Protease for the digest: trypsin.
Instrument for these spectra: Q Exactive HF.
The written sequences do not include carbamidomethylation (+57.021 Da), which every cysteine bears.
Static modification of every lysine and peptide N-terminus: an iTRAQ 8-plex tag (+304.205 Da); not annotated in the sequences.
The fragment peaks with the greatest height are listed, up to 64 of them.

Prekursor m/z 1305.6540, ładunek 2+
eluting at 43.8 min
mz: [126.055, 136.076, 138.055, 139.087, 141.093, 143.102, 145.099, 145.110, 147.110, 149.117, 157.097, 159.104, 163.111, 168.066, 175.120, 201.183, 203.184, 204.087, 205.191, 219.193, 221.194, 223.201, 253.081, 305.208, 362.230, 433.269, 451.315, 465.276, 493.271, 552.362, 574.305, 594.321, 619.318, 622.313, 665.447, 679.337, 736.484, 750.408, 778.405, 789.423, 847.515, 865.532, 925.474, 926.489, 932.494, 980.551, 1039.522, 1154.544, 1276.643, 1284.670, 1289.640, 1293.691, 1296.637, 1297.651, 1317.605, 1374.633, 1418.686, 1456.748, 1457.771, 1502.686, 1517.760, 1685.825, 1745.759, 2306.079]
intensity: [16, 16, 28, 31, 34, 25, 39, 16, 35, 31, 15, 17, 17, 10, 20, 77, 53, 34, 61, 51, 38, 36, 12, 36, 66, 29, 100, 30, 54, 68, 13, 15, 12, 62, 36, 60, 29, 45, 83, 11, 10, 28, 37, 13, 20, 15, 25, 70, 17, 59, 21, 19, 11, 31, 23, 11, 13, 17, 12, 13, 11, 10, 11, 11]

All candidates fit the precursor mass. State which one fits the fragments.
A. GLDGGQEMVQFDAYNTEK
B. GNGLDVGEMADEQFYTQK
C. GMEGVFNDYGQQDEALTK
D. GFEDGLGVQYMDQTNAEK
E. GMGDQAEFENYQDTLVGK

(C)
The b and y ions that match come to 2 for A, 3 for B, 21 for C, 2 for D and 3 for E.

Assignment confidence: 99%
Fragment assignments: immonium Y at 136.076 | internal GV at 157.097 | b1 at 362.230 | y1 at 451.315 | a2 at 465.276 | b2 at 493.271 | y2 at 552.362 | a3 at 594.321 | b3 at 622.313 | y3 at 665.447 | b4 at 679.337 | y4 at 736.484 | a5 at 750.408 | b5 at 778.405 | y5-H2O at 847.515 | y5 at 865.532 | b6 at 925.474 | y6 at 980.551 | b7 at 1039.522 | b8 at 1154.544 | y9 at 1293.691 | prec-H2O(2+) at 1296.637 | b9 at 1317.605 | b10 at 1374.633 | y10 at 1456.748 | b11 at 1502.686 | y12 at 1685.825 | b13 at 1745.759